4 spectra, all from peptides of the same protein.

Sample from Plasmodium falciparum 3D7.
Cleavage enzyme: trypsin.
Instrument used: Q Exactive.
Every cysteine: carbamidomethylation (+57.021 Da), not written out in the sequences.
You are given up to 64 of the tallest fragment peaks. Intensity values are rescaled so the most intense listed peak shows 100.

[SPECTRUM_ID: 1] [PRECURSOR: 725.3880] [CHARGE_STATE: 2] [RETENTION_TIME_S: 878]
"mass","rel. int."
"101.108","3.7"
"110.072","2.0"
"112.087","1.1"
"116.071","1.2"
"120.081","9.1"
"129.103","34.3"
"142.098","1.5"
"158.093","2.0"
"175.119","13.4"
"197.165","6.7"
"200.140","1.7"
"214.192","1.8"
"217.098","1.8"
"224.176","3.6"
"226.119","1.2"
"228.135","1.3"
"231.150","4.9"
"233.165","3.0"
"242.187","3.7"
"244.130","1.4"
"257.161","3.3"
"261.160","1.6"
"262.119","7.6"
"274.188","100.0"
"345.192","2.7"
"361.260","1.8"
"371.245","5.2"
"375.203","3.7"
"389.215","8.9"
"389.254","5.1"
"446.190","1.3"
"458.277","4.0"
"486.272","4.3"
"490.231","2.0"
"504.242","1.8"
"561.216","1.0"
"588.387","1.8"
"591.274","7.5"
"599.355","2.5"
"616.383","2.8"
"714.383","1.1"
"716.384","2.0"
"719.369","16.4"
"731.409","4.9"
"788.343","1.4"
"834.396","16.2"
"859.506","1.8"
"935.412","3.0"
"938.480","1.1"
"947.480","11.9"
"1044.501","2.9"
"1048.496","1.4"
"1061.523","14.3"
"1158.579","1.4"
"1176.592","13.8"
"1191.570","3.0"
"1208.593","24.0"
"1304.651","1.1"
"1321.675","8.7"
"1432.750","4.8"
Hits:
1. KLFNLDKSDDVR, 0.99
Identified fragments: a1 at 101.108 | R-NH3 immonium at 112.087 | F immonium at 120.081 | y1-NH3 at 158.093 | y1 at 175.119 | internal-NL-CO at 200.140 | a2 at 214.192 | b2-H2O at 224.176 | internal-NL at 228.135 | internal-LF-CO at 233.165 | b2 at 242.187 | internal-DK at 244.130 | y2-NH3 at 257.161 | internal-LF at 261.160 | internal-FN at 262.119 | y2 at 274.188 | a3 at 361.260 | b3-H2O at 371.245 | internal-LFN at 375.203 | y3 at 389.215 | b3 at 389.254 | internal-DKSD at 446.190 | b4-NH3 at 486.272 | internal-FNLD at 490.231 | y4 at 504.242 | a5 at 588.387 | y5 at 591.274 | b5-NH3 at 599.355 | b5 at 616.383 | b6-NH3 at 714.383 | parent-H2O++ at 716.384 | y6 at 719.369 | b6 at 731.409 | y7 at 834.396 | b7 at 859.506 | y8 at 947.480 | y9-NH3 at 1044.501 | y9 at 1061.523 | b10-H2O at 1158.579 | b10 at 1176.592 | y10-NH3 at 1191.570 | y10 at 1208.593 | y11-NH3 at 1304.651 | y11 at 1321.675

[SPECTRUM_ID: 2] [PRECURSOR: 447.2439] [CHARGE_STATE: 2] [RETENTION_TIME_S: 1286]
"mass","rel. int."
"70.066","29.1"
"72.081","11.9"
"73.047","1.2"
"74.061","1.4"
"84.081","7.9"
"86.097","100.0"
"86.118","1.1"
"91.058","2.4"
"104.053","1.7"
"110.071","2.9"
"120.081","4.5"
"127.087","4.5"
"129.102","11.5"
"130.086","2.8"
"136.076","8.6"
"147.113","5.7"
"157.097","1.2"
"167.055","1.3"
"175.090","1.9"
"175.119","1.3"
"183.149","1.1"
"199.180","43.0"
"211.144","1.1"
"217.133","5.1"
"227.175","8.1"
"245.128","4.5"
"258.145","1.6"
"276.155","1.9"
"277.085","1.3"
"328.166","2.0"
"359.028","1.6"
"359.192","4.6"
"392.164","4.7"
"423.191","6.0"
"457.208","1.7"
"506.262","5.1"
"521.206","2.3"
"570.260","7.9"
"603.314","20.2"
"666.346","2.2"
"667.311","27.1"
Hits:
1. LLPFM(+15.99)EK, 0.99
Identified fragments: P immonium at 70.066 | K-NH3 immonium at 84.081 | L/I immonium at 86.097 | M immonium at 104.053 | F immonium at 120.081 | y1-H2O at 129.102 | y1-NH3 at 130.086 | y1 at 147.113 | internal-LP-CO at 183.149 | a2 at 199.180 | internal-LP at 211.144 | internal-PF-CO at 217.133 | b2 at 227.175 | internal-PF at 245.128 | y2-H2O at 258.145 | y2 at 276.155 | internal-M(+15.99)E at 277.085 | y3-CH4SO at 359.192 | internal-PFM(+15.99) at 392.164 | y3 at 423.191 | y4-CH4SO at 506.262 | internal-PFM(+15.99)E at 521.206 | y4 at 570.260 | y5-CH4SO at 603.314 | y5 at 667.311

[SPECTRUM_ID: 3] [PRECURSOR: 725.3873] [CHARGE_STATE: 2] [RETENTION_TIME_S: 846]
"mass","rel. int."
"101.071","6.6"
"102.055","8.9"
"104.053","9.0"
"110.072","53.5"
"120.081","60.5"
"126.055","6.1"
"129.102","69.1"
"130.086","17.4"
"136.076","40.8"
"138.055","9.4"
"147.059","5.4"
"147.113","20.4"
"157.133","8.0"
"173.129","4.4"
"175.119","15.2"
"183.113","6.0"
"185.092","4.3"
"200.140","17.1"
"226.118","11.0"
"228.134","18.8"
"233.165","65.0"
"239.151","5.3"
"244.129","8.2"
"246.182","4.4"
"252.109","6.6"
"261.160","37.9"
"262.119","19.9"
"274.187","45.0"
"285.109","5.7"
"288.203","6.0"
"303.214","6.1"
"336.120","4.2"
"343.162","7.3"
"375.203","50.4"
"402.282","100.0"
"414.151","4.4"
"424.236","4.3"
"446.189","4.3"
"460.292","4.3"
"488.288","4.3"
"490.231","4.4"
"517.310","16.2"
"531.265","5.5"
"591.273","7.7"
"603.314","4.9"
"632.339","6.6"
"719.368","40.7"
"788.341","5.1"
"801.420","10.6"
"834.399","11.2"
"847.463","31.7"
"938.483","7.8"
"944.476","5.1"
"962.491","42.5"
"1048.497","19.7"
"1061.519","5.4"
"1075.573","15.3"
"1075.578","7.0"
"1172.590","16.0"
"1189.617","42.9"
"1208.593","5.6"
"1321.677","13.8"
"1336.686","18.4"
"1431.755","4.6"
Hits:
1. LFNLDKSDDVRK, 0.99
Identified fragments: F immonium at 120.081 | y1-H2O at 129.102 | y1-NH3 at 130.086 | y1 at 147.113 | internal-NL-CO at 200.140 | internal-NL at 228.134 | a2 at 233.165 | internal-DK at 244.129 | b2 at 261.160 | internal-FN at 262.119 | y2 at 303.214 | internal-NLD at 343.162 | b3 at 375.203 | y3 at 402.282 | y7++ at 424.236 | internal-DKSD at 446.189 | a4 at 460.292 | b4 at 488.288 | internal-FNLD at 490.231 | y4 at 517.310 | b5 at 603.314 | y5 at 632.339 | y6 at 719.368 | b7-NH3 at 801.420 | y7 at 847.463 | y8-H2O at 944.476 | y8 at 962.491 | b9 at 1048.497 | y9 at 1075.573 | y10-NH3 at 1172.590 | y10 at 1189.617 | y11 at 1336.686

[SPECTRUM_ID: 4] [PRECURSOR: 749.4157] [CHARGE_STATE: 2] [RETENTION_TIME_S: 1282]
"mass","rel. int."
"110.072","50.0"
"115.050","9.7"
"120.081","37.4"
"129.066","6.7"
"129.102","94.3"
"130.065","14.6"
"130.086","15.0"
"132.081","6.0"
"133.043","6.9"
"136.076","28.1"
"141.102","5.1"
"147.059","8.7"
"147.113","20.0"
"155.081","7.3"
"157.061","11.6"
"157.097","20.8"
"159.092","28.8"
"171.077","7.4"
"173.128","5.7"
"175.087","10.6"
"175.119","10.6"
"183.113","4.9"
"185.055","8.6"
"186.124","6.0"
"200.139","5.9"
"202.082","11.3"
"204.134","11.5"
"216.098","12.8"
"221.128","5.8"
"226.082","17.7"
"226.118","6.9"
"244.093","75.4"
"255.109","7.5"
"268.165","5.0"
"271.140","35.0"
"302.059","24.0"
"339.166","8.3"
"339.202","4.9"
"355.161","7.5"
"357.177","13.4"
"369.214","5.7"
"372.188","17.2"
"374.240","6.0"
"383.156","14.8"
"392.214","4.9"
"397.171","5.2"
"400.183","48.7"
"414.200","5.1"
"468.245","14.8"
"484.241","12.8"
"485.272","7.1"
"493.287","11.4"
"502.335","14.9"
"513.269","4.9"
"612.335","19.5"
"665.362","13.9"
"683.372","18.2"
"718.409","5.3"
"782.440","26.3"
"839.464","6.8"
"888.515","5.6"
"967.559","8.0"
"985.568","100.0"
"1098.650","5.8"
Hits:
1. GVNEIPGLTDKAVGK, 0.99
Identified fragments: a2 at 129.102 | y1-NH3 at 130.086 | y1 at 147.113 | b2 at 157.097 | y2-H2O at 186.124 | y2 at 204.134 | internal-IPG at 268.165 | b3 at 271.140 | internal-NEI-H2O at 339.166 | internal-NEI at 357.177 | internal-PGLT at 369.214 | a4 at 372.188 | y4 at 374.240 | b4-NH3 at 383.156 | b4 at 400.183 | internal-PGLTD at 484.241 | a5 at 485.272 | y10++ at 493.287 | y5 at 502.335 | b5 at 513.269 | internal-PGLTDK at 612.335 | y7 at 718.409 | y9 at 888.515 | y10-H2O at 967.559 | y10 at 985.568 | y11 at 1098.650

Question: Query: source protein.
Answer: 40S ribosomal protein S6 (PF3D7_1342000, Q8IDR9).

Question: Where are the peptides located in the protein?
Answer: LLPFMEK (24-30), GVNEIPGLTDKAVGK (117-131), KLFNLDKSDDVR (143-154), LFNLDKSDDVRK (144-155).

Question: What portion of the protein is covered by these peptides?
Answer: The protein has 306 residues and they cover 35 of them (11%).